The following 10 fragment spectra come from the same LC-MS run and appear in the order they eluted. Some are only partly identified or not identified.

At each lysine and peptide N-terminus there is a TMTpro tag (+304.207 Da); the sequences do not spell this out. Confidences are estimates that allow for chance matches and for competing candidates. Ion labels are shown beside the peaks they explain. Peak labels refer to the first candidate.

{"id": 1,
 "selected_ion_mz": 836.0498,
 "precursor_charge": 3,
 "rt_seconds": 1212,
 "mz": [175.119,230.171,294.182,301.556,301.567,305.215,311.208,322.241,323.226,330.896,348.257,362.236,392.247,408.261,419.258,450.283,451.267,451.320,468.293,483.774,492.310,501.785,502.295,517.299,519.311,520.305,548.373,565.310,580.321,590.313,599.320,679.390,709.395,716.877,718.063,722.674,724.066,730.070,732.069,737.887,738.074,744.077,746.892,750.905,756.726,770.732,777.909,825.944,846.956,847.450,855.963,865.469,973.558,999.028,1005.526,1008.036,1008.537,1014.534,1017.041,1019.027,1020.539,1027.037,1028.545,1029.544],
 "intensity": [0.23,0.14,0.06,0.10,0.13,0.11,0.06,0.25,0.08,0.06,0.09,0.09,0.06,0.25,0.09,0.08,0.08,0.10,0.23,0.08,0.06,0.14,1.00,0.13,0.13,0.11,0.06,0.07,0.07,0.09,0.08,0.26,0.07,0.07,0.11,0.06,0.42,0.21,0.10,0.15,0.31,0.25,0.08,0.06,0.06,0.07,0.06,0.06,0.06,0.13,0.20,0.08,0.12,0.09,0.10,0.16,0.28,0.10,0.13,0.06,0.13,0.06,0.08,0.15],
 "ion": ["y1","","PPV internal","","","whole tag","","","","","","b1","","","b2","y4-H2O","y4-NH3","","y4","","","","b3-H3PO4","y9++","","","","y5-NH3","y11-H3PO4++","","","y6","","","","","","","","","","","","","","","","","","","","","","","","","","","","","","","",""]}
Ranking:
#1 GGT[+79.9663]PAGS[+79.9663]TRGS[+79.9663]PTRPNPPVR, probability 50%
#2 GGT[+79.9663]PAGST[+79.9663]RGS[+79.9663]PTRPNPPVR, probability 25%
#3 GGTPAGS[+79.9663]T[+79.9663]RGS[+79.9663]PTRPNPPVR, probability 10%
#4 something else, probability 15%
Source protein: Dihydropyrimidinase-related protein 3 (Dpysl3, Q62188) | Taxon: Mus musculus | Measured neutral mass: 2505.128 Da

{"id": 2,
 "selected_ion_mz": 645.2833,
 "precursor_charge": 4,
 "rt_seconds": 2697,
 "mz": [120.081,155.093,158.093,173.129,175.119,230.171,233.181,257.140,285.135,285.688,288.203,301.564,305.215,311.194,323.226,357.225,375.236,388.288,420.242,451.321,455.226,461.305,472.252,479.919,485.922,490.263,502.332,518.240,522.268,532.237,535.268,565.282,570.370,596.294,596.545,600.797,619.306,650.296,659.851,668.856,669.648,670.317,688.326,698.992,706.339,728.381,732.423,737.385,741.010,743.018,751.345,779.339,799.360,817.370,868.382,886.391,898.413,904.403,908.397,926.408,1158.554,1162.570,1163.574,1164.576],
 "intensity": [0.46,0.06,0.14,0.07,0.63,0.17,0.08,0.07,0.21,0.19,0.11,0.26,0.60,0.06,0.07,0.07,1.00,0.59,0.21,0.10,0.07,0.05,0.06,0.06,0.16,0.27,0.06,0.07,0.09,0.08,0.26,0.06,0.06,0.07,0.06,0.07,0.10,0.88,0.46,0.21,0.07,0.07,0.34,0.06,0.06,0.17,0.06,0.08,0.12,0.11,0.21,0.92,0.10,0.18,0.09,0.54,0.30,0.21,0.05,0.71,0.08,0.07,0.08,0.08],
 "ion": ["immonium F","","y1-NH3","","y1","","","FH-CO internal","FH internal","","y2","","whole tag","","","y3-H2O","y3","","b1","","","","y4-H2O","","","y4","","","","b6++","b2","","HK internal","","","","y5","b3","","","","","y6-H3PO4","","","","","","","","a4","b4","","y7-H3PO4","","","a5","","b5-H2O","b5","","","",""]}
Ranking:
#1 DDDEFHKS[+79.9663]ES[+79.9663]EDSIR via the M+1 peak, probability 99%
PTMs: phosphorylation on S8 and phosphorylation on S10 | Source protein: Sodium channel protein type 1 subunit alpha (Scn1a, A2APX8) | Taxon: Mus musculus | Measured neutral mass: 2577.104 Da (M+1 peak)

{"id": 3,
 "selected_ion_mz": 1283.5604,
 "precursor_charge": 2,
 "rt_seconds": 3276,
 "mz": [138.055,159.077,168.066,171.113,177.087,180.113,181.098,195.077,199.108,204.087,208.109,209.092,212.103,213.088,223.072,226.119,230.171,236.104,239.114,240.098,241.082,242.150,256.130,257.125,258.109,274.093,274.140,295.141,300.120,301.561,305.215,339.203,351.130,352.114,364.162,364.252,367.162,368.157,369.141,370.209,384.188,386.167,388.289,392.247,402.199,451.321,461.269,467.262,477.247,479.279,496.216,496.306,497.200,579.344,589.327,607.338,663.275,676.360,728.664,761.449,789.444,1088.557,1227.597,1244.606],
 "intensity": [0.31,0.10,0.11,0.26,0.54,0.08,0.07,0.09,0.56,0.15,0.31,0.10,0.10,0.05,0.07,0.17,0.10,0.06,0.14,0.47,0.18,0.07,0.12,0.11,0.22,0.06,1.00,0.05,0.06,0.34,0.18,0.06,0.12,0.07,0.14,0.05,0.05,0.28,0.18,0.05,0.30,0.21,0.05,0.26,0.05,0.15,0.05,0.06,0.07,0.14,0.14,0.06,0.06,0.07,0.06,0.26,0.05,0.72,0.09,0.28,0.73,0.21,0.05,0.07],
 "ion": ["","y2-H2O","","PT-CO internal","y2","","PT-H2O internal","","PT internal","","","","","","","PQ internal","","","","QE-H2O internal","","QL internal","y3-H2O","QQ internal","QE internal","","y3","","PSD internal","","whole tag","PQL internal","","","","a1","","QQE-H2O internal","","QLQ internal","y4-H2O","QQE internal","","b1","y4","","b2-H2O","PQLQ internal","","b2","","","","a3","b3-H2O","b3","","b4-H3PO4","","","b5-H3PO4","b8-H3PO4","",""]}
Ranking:
#1 SSQS[+79.9663]LPSDSS[+79.9663]PQLQQEQPTG via the M+1 peak, probability 80%
#2 SSQS[+79.9663]LPSDS[+79.9663]SPQLQQEQPTG via the M+1 peak, probability 5%
#3 something else, probability 15%
Source protein: Synaptojanin-1 (Synj1, Q8CHC4) | Taxon: Mus musculus | Measured neutral mass: 2565.106 Da (M+1 peak)

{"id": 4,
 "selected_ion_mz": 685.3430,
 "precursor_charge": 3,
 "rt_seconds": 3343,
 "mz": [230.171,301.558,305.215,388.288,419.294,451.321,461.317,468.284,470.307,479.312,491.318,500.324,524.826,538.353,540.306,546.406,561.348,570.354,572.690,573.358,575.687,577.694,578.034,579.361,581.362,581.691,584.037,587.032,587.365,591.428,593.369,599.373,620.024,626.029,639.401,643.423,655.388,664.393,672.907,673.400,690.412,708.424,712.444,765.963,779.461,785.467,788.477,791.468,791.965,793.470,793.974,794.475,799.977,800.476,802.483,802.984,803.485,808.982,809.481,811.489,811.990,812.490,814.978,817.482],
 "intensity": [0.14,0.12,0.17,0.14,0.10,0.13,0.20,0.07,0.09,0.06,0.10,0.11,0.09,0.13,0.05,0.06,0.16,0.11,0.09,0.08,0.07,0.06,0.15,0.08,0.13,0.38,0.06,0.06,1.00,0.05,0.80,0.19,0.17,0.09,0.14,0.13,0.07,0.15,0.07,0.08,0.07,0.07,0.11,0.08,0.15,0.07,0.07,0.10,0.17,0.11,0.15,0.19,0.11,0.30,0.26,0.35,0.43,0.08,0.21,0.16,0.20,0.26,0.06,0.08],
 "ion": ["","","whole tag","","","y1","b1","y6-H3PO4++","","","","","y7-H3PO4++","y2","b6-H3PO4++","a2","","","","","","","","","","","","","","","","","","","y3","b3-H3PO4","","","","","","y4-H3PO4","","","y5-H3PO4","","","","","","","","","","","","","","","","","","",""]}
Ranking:
#1 RLS[+79.9663]S[+79.9663]LRAS[+79.9663]TSK, probability 80%
#2 RLS[+79.9663]S[+79.9663]LRAST[+79.9663]SK, probability 5%
#3 something else, probability 15%
Source protein: Small ribosomal subunit protein eS6 (Rps6, P62754) | Taxon: Mus musculus | Measured neutral mass: 2053.007 Da

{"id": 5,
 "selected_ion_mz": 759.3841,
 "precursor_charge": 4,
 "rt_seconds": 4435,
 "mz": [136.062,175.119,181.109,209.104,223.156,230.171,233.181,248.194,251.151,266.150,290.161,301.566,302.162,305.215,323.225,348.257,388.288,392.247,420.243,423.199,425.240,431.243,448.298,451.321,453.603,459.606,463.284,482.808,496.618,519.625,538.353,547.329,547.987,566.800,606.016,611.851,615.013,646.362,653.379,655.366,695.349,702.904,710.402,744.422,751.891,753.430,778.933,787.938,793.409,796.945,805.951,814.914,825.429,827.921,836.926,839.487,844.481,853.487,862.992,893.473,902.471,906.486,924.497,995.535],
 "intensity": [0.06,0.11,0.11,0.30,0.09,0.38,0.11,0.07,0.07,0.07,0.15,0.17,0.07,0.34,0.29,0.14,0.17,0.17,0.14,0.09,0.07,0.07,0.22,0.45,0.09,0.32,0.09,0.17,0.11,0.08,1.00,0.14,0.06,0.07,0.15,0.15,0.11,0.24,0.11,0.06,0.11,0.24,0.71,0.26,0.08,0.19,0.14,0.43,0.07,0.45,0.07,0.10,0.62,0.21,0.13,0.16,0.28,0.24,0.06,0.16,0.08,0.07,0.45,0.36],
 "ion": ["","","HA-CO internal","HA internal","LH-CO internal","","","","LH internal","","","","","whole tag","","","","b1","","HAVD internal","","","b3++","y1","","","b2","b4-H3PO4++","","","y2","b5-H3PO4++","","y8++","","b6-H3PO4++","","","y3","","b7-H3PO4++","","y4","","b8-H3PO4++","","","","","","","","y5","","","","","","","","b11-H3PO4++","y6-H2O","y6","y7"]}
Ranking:
#1 SAKS[+79.9663]EES[+79.9663]LTSLHAVDGDSK via the M+1 peak, probability 75%
#2 SAKS[+79.9663]EESLTS[+79.9663]LHAVDGDSK via the M+1 peak, probability 15%
#3 SAKS[+79.9663]EESLT[+79.9663]SLHAVDGDSK via the M+1 peak, probability 10%
Source protein: Rho GTPase-activating protein 32 (Arhgap32, Q811P8) | Taxon: Mus musculus | Measured neutral mass: 3033.507 Da (M+1 peak)

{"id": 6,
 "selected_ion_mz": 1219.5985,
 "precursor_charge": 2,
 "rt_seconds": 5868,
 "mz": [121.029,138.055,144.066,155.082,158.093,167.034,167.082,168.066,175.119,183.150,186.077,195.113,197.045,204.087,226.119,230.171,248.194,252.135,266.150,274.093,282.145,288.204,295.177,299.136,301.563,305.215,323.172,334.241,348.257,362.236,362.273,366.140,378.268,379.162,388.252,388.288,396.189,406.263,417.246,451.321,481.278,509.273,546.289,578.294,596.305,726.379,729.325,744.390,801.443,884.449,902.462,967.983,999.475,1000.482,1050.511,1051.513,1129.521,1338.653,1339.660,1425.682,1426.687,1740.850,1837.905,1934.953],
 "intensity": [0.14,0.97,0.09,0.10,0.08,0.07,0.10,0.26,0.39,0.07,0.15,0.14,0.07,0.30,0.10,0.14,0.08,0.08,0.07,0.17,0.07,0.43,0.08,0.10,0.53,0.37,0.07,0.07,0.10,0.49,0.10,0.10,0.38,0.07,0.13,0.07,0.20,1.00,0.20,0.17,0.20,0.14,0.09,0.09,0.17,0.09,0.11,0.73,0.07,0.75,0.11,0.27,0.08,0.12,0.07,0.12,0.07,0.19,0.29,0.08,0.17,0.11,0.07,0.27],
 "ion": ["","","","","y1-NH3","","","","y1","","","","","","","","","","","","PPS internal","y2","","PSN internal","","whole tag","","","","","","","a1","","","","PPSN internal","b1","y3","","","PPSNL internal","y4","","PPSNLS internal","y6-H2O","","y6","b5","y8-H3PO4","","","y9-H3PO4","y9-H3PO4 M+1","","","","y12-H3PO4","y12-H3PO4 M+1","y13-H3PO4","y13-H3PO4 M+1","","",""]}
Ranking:
#1 TPPSNLSPIEDAS[+79.9663]PTEELR via the M+1 peak, probability 95%
PTMs: phosphorylation on S13 | Measured neutral mass: 2437.182 Da (M+1 peak)

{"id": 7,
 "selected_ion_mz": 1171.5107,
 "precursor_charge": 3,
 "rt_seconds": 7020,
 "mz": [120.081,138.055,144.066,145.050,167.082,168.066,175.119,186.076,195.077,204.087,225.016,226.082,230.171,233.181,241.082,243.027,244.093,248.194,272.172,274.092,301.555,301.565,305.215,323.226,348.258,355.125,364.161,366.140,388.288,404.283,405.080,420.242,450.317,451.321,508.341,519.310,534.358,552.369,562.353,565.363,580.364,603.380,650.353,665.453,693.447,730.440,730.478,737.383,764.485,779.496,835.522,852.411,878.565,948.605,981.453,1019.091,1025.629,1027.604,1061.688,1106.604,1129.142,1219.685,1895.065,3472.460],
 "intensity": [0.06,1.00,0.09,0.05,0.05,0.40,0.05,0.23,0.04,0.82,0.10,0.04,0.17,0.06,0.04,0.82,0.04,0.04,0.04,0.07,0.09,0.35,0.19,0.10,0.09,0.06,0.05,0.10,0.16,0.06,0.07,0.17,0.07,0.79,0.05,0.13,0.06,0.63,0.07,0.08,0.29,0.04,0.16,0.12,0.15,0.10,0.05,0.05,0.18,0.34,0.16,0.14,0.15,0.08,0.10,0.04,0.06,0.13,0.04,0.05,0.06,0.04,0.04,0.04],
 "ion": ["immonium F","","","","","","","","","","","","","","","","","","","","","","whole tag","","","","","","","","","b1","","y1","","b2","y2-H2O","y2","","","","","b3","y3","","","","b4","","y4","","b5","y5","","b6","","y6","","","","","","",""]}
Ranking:
#1 DVMSDETNN[+0.9840]EET[+79.9663]ES[+79.9663]PSQEFVNITK, probability 25%
#2 DVMSDETN[+0.9840]NEET[+79.9663]ES[+79.9663]PSQEFVNITK, probability 20%
#3 DVMSDET[+79.9663]NNEETES[+79.9663]PSQEFVNITK via the M+1 peak, probability 15%
#4 DVMSDETNNEET[+79.9663]ES[+79.9663]PSQ[+0.9840]EFVNITK, probability 5%
#5 something else, probability 35%
Measured neutral mass: 3511.510 Da

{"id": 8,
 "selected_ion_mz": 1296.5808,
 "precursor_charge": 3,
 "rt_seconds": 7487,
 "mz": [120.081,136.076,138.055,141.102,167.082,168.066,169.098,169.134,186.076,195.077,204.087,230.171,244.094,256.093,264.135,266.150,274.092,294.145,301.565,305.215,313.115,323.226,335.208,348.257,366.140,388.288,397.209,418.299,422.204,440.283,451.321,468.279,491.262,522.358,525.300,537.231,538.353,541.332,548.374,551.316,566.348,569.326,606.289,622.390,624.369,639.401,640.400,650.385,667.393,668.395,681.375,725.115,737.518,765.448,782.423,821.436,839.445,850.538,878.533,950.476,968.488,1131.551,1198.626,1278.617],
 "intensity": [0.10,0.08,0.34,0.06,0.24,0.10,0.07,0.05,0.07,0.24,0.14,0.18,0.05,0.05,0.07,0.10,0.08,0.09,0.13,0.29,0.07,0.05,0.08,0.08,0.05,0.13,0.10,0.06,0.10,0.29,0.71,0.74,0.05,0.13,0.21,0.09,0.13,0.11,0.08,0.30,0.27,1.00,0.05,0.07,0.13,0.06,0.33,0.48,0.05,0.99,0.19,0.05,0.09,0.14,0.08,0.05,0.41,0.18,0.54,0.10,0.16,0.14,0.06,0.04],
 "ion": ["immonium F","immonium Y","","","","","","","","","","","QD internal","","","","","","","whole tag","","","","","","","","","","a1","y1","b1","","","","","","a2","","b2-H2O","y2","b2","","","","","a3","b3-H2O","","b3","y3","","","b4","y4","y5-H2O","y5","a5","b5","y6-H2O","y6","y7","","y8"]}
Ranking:
#1 YTVPLPS[+79.9663]PVQDS[+79.9663]EN[+0.9840]LSGESGSFYEGTDDK, probability 45%
#2 YTVPLPS[+79.9663]PVQ[+0.9840]DS[+79.9663]ENLSGESGSFYEGTDDK, probability 10%
#3 YTVPLPS[+79.9663]PVQDS[+79.9663]ENLSGESGSFYEGTDDK via the M+1 peak, probability 10%
#4 YTVPLPS[+79.9663]PVQDSENLS[+79.9663]GESGSFYEGTDDK via the M+1 peak, probability 10%
#5 something else, probability 25%
Measured neutral mass: 3886.721 Da

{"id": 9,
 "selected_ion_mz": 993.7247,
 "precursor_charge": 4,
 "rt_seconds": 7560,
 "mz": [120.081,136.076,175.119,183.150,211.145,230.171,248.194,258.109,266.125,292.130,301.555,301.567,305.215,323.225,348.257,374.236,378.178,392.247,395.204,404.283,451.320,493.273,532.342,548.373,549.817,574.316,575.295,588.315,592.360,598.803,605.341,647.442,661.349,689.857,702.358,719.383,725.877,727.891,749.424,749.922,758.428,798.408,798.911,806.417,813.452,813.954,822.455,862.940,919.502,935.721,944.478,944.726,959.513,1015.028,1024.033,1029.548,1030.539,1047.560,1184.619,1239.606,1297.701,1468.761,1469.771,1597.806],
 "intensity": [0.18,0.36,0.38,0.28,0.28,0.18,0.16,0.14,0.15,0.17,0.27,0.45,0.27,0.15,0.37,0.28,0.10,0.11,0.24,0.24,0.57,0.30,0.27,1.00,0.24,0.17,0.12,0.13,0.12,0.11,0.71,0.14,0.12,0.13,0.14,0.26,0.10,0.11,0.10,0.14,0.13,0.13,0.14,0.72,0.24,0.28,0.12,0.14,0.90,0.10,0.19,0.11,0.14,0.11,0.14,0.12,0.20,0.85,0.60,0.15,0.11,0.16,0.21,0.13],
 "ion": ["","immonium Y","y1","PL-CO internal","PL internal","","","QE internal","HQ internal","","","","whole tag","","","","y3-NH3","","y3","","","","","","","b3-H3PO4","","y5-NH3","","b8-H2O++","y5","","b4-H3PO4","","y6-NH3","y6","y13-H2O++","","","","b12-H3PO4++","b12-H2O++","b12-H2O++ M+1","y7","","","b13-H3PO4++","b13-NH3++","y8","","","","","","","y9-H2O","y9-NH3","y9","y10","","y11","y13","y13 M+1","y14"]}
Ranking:
#1 S[+79.9663]AESVRSLLSAQQY[+79.9663]QEMEGNLHQLSNPLGYR via the M+2 peak, probability 35%
#2 S[+79.9663]AESVRS[+79.9663]LLSAQQYQEMEGNLHQLSNPLGYR via the M+2 peak, probability 30%
#3 SAES[+79.9663]VRS[+79.9663]LLSAQQYQEMEGNLHQLSNPLGYR via the M+2 peak, probability 15%
#4 SAES[+79.9663]VRSLLSAQQY[+79.9663]QEMEGNLHQLSNPLGYR via the M+2 peak, probability 5%
#5 something else, probability 15%
Source protein: Prickle-like protein 2 (Prickle2, Q80Y24) | Taxon: Mus musculus | Measured neutral mass: 3970.870 Da (M+2 peak)

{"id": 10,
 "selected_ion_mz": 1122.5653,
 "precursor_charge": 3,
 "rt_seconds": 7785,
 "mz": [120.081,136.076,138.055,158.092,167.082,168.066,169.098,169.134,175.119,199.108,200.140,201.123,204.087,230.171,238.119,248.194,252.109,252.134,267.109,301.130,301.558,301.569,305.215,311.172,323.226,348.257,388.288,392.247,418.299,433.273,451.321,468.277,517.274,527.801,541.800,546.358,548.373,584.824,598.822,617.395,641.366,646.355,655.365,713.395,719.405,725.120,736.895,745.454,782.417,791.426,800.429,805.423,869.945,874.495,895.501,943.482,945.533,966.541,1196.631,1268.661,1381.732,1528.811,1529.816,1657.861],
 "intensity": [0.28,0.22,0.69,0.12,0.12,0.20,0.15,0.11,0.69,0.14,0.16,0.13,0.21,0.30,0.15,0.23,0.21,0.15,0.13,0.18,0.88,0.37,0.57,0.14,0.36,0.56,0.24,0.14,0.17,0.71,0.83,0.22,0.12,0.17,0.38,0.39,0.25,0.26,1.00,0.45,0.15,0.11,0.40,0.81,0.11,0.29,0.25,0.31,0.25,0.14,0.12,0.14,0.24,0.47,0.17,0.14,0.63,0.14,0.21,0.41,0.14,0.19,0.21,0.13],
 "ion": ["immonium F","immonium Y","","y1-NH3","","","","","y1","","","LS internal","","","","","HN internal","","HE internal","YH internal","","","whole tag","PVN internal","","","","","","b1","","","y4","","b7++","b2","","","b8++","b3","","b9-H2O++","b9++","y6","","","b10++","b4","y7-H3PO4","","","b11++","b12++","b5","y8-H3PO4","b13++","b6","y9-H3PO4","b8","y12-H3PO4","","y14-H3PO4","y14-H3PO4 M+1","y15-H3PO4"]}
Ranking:
#1 QLAQEAHNIYHEFLSSQALS[+79.9663]PVNIDR via the M+1 peak, probability 98%
PTMs: phosphorylation on S20 | Source protein: Regulator of G-protein signaling 14 (Rgs14, P97492) | Taxon: Mus musculus | Measured neutral mass: 3364.674 Da (M+1 peak)

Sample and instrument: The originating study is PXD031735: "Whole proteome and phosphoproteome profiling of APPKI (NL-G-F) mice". The biological material was derived from Mus musculus. The sample: material: brain. Cleavage enzyme: trypsin. Acquired on Q Exactive HF with HCD.